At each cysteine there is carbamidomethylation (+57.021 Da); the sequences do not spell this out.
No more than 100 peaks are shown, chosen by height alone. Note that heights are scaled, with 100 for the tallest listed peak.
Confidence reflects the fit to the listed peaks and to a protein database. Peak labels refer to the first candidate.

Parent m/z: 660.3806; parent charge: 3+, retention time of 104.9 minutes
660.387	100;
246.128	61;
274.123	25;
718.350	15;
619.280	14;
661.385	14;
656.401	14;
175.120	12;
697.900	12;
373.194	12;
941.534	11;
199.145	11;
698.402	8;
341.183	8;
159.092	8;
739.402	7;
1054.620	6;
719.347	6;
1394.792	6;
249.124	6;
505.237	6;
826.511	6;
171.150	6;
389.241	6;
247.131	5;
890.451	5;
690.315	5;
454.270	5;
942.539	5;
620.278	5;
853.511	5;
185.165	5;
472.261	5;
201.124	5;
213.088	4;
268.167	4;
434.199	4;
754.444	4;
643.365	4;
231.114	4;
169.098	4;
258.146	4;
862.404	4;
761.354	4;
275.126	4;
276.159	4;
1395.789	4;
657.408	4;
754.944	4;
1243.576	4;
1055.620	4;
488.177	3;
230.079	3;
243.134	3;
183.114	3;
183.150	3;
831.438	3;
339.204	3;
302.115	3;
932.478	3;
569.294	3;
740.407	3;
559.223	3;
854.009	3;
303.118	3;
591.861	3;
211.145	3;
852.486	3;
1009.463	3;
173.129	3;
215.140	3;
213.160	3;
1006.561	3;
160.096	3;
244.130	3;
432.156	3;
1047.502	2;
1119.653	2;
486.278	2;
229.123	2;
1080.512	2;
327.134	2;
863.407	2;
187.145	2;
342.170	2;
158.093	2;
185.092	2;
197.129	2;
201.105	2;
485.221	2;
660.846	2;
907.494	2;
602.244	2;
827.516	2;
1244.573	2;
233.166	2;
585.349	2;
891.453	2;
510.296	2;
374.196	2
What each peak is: precursor(3+) at 660.39, a2 at 246.13, b2 at 274.12, y6 at 656.40, y13(2+) at 697.90, b3 at 373.19, y9 at 941.53, int. VV at 199.15, y13(2+) iso1 at 698.40, int. PDK at 341.18, y10 at 1054.62, y13 at 1394.79, y8 at 826.51, int. VV-28 at 171.15, y3 at 389.24, a2 iso1 at 247.13, int. LPDK at 454.27, y9 iso1 at 942.54, y16(2+) at 853.51, int. VL-28 at 185.17, b4 at 472.26, int. PD at 213.09, int. GLP at 268.17, y14(2+) at 754.44, int. PA at 169.10, y2-18 at 258.15, b2 iso1 at 275.13, y2 at 276.16, y13 iso1 at 1395.79, y6 iso1 at 657.41, y14(2+) iso1 at 754.94, y10 iso1 at 1055.62, int. LE at 243.13, int. LP-28 at 183.15, int. GLPA at 339.20, int. PDKID at 569.29, y16(2+) iso1 at 854.01, y11(2+) at 591.86, int. LP at 211.15, b16(2+) at 852.49, int. LE-28 at 215.14, int. VL at 213.16, int. DK at 244.13, int. PD-28 at 185.09, y8 iso1 at 827.52, b5 at 585.35, int. PAVLE at 510.30, b3 iso1 at 374.20
Sequence: [Carbamyl]-MVVVLPDKIDGLPAVLEK - 85%
Mods: carbamylation on the N-terminus | Elemental formula: C90H155N21O26S | Bonds covered: 11 of 17 | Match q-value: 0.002

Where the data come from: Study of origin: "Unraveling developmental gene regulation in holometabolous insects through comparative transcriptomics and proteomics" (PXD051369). Sample from Bombyx mori. Sample conditions: material: whole animal; time: pupa, day 3 post-pupation; stage: pupa. The proteins were cleaved with trypsin. The peptide ions were fragmented by HCD; the mass spectrometer was Orbitrap Exploris 480.